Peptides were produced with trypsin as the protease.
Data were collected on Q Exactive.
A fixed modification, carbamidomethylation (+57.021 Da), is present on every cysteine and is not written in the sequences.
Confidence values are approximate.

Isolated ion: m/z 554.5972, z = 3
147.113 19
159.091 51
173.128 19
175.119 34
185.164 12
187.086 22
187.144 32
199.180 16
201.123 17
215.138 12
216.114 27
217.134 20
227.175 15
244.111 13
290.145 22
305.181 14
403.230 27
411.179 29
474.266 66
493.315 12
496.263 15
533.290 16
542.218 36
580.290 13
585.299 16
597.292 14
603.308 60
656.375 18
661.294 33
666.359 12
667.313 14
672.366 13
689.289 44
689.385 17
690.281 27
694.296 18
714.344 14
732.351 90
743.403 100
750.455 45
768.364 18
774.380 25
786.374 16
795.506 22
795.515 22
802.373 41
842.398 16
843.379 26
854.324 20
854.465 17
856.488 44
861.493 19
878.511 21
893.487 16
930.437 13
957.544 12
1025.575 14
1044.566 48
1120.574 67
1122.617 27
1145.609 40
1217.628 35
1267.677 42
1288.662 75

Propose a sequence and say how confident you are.
CLHMFLQEEAIDR (confidence 0.99)

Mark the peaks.
175.12 y1, 290.15 y2, 403.23 y3, 411.18 b3, 474.27 y4, 542.22 b4, 585.30 y5-H2O, 603.31 y5, 661.29 a5, 689.29 b5, 714.34 y6-H2O, 732.35 y6, 774.38 a6, 802.37 b6, 842.40 y7-H2O, 843.38 y7-NH3, 930.44 b7